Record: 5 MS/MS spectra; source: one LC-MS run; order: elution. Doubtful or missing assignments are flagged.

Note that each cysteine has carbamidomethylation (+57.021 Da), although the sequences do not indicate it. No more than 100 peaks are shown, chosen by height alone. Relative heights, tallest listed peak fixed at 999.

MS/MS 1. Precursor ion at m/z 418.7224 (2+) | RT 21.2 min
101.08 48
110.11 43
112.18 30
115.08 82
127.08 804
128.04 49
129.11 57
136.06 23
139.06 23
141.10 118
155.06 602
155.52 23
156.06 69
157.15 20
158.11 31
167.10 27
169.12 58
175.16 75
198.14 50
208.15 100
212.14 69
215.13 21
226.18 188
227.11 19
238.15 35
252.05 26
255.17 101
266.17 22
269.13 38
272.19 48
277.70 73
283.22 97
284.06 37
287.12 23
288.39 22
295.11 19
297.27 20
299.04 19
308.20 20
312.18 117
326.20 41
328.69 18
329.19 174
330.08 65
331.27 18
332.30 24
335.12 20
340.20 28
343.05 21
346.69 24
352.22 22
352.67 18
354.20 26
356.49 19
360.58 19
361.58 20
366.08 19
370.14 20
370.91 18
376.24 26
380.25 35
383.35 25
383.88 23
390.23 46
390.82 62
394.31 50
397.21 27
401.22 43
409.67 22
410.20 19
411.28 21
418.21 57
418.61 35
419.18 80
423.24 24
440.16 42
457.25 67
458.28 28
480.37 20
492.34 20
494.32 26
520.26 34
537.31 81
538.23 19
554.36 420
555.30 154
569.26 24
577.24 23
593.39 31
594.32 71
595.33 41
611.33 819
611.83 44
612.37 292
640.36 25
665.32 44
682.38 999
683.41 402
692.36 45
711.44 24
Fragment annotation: y1 175.16, y2 272.19, y3 329.19, y5 554.36, y6 611.33, b2 226.18, b3 283.22, b4 411.28, y1-NH3 158.11, y3-NH3 312.18, y6-NH3 594.32, b2-H2O 208.15, b3-NH3 266.17, a1 101.08, a2 198.14, a3 or y2-NH3 255.17, y5-NH3 or a6 537.31, y5 iso1 555.30
Proposed sequence: QPGQPGPR
P(correct): 45%
Competing matches: PQGPQGPR, 45%; QPGPQGPR, 5%
Observed mass: 835.430 Da

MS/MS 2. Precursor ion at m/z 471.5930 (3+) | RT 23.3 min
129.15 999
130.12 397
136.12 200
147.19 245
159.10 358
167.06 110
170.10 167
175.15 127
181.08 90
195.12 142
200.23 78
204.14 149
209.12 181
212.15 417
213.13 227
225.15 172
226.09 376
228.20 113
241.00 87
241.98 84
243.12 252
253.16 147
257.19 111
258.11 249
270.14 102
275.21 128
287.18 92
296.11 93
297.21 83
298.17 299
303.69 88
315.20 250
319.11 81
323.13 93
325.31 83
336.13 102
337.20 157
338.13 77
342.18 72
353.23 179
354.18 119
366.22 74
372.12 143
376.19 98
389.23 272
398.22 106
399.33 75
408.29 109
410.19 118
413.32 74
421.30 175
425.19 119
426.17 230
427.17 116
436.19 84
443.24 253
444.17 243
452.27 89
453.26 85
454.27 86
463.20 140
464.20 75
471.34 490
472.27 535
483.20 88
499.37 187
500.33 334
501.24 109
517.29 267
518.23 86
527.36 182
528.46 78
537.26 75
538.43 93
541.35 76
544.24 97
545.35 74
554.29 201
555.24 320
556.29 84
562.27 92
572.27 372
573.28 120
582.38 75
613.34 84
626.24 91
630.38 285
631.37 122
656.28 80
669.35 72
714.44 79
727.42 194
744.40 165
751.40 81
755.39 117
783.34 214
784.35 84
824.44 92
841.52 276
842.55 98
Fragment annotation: y1 147.19, y2 275.21, y3 389.23, y4 517.29, y5 630.38, y6 744.40, y7 841.52, y7^2 421.30, b2 315.20, b3 443.24, b4 572.27, b5 669.35, b6 783.34, y1-H2O 129.15, y2-H2O 257.19, b2-NH3 298.17, b3-H2O 425.19, b3-NH3 426.17, b4-H2O 554.29, b4-NH3 555.24, immonium W 159.10, y4 iso1 518.23, b4-NH3 iso1 556.29, b4 iso1 573.28, y5 iso1 631.37, b6 iso1 784.35, y7 iso1 842.55
Proposed sequence: KWQEPNLQNKK
P(correct): 99%
PTMs: none | Theoretical neutral mass: 1411.7572 Da | Precursor error: -0.0 ppm | Cleavages seen: 9 of 10 | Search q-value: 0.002 | Observed mass: 1411.757 Da

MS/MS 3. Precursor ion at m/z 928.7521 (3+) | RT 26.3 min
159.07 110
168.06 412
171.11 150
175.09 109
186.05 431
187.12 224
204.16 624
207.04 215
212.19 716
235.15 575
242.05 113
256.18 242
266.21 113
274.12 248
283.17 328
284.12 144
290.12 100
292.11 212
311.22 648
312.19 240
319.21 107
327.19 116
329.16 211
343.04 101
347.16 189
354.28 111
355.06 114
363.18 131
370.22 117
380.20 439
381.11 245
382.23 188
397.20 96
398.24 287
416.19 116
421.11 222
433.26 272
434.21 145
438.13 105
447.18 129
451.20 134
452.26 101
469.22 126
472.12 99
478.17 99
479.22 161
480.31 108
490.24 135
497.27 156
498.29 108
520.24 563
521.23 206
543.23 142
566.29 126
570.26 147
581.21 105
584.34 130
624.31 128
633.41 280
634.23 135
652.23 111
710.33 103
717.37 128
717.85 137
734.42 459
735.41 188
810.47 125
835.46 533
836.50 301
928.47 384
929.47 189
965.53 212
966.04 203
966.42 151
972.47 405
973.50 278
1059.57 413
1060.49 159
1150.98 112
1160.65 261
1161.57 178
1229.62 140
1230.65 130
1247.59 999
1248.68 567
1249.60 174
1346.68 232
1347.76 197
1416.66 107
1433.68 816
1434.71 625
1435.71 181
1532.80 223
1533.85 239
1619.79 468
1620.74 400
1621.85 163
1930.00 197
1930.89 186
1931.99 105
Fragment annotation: -
Proposed sequence: unidentified
Observed mass: 2783.234 Da

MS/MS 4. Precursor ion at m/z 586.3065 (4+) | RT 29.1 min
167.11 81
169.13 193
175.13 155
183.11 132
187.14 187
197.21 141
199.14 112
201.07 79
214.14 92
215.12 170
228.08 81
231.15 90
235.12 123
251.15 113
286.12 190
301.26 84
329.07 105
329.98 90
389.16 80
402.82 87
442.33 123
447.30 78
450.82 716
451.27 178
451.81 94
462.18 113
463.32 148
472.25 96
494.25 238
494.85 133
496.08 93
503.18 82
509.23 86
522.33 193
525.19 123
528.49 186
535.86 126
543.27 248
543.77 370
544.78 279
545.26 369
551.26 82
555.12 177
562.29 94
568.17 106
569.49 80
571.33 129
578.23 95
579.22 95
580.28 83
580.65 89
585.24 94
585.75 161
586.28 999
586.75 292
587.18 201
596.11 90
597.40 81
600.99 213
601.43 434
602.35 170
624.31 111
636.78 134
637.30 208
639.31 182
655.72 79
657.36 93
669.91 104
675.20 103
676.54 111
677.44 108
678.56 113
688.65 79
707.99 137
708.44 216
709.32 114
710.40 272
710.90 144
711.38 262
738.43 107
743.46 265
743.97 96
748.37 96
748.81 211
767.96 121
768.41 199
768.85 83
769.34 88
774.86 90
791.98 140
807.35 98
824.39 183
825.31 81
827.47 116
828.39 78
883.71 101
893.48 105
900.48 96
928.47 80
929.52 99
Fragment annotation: y1 175.13, y3 329.07, y9 900.48, y9^2 450.82, y10^2 494.25, y11^2 545.26, y12^2 601.43, y14^2 710.40, y15^2 767.96, y16^2 824.39, b2 215.12, b12^2 678.56, b18^2 929.52, a2 187.14
Proposed sequence: VDSQKHIDFALTSPFGGGRPGR
P(correct): 99%
PTMs: none | Theoretical neutral mass: 2341.1927 Da | Precursor error: +1.8 ppm | Cleavages seen: 11 of 21 | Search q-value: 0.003 | Observed mass: 2341.197 Da

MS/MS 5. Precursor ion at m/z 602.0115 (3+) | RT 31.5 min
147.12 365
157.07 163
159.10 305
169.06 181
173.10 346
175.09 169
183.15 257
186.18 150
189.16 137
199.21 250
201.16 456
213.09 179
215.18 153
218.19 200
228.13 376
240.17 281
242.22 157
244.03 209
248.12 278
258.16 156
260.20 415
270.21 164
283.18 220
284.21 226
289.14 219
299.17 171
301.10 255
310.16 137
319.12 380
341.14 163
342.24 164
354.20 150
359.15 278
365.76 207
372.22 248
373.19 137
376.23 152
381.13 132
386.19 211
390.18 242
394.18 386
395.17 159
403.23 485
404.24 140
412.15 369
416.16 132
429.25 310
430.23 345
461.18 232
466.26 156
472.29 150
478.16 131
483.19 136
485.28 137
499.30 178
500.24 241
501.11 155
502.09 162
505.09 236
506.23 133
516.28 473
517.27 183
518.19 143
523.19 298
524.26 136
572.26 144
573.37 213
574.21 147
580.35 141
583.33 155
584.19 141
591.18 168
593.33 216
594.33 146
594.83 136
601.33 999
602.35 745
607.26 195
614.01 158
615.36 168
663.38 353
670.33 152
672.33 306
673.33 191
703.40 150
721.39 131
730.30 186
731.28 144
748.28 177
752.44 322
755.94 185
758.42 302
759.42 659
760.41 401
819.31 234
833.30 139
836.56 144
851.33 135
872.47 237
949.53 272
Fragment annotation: y1 147.12, y2 260.20, y3 359.15, y4 430.23, y5 593.33, y6 721.39, y7 836.56, y8 949.53, b2 201.16, b9^2 485.28, y2-H2O 242.22, y3-NH3 342.24, b2-H2O 183.15, a2 173.10, y12^2 or y6-H2O 703.40
Proposed sequence: ISTPSLQKLDQYAVLK
P(correct): 99%
PTMs: none | Theoretical neutral mass: 1803.0142 Da | Precursor error: -0.8 ppm | Cleavages seen: 9 of 15 | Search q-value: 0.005 | Observed mass: 1803.013 Da

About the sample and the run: Sample species: Chlamydomonas reinhardtii. Recorded for this sample: material: cells; genotype: expressing Venus-3xFLAG-tagged chloroplast protein; treatment: anti-FLAG affinity purification; medium: TP medium, air bubbling, 150 umol photons m-2 s-1 light; extract: FLAG pull-down eluate, in-gel tryptic digest. The protein sample was treated with trypsin for digestion. Instrument of acquisition: Orbitrap Fusion Lumos. Fragments were measured at unit resolution, so match them within 0.5 m/z.